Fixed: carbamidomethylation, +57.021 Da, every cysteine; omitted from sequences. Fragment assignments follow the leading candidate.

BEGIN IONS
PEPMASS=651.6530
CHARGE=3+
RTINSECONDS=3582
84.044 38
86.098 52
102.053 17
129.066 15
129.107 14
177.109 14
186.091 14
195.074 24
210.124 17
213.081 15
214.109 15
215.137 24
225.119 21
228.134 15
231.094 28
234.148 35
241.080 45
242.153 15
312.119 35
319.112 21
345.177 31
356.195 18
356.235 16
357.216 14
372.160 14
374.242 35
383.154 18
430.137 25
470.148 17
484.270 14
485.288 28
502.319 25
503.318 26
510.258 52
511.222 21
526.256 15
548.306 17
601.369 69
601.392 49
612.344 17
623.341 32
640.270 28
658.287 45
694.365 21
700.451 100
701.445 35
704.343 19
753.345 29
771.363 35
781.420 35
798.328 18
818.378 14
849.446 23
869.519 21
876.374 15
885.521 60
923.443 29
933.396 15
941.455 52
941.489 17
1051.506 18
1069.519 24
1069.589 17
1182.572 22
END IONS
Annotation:
86.098,immonium L/I
102.053,a1
231.094,a2
234.148,y2
241.080,b2-H2O
242.153,internal LQ
312.119,b3-H2O
319.112,internal CSA
345.177,y3-H2O
383.154,b4-H2O
510.258,y4
511.222,b5-H2O
526.256,y9-H2O++
623.341,y5
640.270,b6-H2O
658.287,b6
694.365,y6
704.343,y12-NH3++
753.345,b7-H2O
771.363,b7
781.420,y7
923.443,y8-H2O
941.455,y8
1051.506,y9-H2O
1069.519,y9
1182.572,y10
Proposed peptide: EEAAQELLQCSAIFESK
Chance of being right: 0.99
Runners-up: -
Modifications: only the fixed ones | Chemical formula: C83H133N21O31S | Monoisotopic mass: 1951.9197 Da | Explained intensity: 45% | Cleavage: one end was not made by the enzyme

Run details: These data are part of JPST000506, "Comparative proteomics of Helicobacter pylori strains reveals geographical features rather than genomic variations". Sample details: organism: Helicobacter pylori. The proteins underwent trypsin digestion.